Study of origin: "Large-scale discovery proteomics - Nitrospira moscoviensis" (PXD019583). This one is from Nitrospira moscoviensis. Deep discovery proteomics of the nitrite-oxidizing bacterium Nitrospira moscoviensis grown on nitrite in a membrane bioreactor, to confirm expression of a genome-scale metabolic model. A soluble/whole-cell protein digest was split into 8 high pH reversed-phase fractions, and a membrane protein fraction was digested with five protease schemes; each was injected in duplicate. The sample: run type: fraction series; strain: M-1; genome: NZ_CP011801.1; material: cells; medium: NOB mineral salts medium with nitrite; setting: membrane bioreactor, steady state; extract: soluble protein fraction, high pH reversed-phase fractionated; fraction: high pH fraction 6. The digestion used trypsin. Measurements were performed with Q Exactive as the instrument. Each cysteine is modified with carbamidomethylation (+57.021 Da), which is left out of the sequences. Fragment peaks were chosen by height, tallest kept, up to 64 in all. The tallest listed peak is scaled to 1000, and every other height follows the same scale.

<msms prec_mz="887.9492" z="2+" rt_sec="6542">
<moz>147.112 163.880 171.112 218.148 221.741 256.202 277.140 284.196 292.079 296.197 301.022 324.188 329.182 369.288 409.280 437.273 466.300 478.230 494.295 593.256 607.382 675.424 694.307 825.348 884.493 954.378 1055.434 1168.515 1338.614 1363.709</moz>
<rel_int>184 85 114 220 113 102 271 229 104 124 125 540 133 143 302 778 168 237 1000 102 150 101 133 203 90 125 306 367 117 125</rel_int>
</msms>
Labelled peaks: 147.112 = y1+; 171.112 = internal LG; 218.148 = y2+; 284.196 = internal LLG; 296.197 = a3+; 324.188 = b3+; 329.182 = y3-H2O+; 409.280 = a4+; 437.273 = b4+; 466.300 = a5+; 478.230 = y4+; 494.295 = b5+; 593.256 = y5+; 607.382 = b6+; 694.307 = y6+; 825.348 = y7+; 954.378 = y8+; 1055.434 = y9+; 1168.515 = y10+; 1338.614 = y12+
Candidates, best first:
1. (-17.03)-QVLLGILTEMTDMEAK, 99%
Mods: cyclisation to pyroglutamate on the N-terminus
Formula: C77H131N17O26S2
Theoretical neutral mass: 1773.8893 Da
Mass error: -3.0 ppm
Backbone bonds with an ion: 12 of 15
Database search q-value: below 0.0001
Stretches of unproven order: Q1-L3, M13-E14